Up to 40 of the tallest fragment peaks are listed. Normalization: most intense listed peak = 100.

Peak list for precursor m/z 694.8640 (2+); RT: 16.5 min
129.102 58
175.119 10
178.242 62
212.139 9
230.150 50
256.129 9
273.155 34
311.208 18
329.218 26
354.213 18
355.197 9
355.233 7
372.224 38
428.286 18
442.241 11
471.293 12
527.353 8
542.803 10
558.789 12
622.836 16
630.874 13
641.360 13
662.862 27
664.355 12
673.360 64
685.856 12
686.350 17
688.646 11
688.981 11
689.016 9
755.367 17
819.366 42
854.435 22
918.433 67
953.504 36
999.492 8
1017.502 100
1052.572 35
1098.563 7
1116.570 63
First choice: (+43.01)-TKVVVTM(+15.99)EHSAK 0.55
Peak assignments: y4 (442.241) | y7 (819.366) | y8 (918.433) | y9 (1017.502) | y10 (1116.570) | y10 2+ (558.789) | y11 2+ (622.836) | b2 (273.155) | b3 (372.224) | b4 (471.293) | y1-H2O (129.102) | y7-CH4SO (755.367) | y8-CH4SO (854.435) | y9-CH4SO (953.504) | y9-H2O (999.492) | y10-CH4SO (1052.572) | y10-H2O (1098.563) | b2-NH3 (256.129) | b3-H2O (354.213) | b3-NH3 (355.197) | prec-CH4SO 2+ (662.862) | prec-H2O 2+ (685.856) | prec-NH3 2+ (686.350)

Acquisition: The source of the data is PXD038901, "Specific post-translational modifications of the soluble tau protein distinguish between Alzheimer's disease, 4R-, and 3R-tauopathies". Biological source: Homo sapiens. Conditions of this sample: material: post mortem brain cortex. Protease: trypsin. The measurements used Orbitrap Fusion Lumos as the mass spectrometer and HCD for fragmentation.